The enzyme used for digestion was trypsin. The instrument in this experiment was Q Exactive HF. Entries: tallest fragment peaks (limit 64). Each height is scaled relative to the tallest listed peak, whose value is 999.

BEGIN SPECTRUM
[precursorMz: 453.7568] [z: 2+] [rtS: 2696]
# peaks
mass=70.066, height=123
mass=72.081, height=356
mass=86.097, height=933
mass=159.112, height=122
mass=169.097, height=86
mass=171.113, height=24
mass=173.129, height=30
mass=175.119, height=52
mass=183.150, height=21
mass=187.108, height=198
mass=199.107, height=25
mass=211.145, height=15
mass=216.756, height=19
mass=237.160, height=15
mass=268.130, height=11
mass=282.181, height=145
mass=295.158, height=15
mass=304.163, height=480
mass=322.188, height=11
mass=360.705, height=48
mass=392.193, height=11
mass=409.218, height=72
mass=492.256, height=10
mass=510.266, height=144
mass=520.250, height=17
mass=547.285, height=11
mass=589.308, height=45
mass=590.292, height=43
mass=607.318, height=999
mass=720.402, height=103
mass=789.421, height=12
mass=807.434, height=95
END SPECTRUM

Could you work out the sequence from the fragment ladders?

Precursor (2+) at m/z 453.7568: neutral mass 905.499 Da.

y series | from C-terminus | start H2O + H+ (19.018):
y1 175.119: +156.101 = R
y2 322.188: +147.069 = F
y3 409.218: +87.030 = S
y4 510.266: +101.048 = T
y5 607.318: +97.052 = P
y6 720.402: +113.084 = L/I
y7 807.434: +87.032 = S
MH+ exceeds the last y ion by 99.07, corresponding to V

Calculated mass 905.497 Da; matched peptide VSLPTSFR. The steps do not tell L from I, so the letters chosen there are not shown by the ladders.

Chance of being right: 99%
Ions assigned: [(70.066, "imm P"), (72.081, "imm V"), (86.097, "imm L/I"), (159.112, "a2"), (169.097, "b2-H2O"), (171.113, "internal PT-CO"), (175.119, "y1"), (183.150, "internal LP-CO"), (187.108, "b2"), (199.107, "internal PT"), (211.145, "internal LP"), (282.181, "b3-H2O"), (295.158, "y5-H2O 2+"), (304.163, "y5 2+"), (322.188, "y2"), (360.705, "y6 2+"), (392.193, "y3-NH3"), (409.218, "y3"), (492.256, "y4-H2O"), (510.266, "y4"), (589.308, "y5-H2O"), (590.292, "y5-NH3"), (607.318, "y5"), (720.402, "y6"), (789.421, "y7-H2O"), (807.434, "y7")]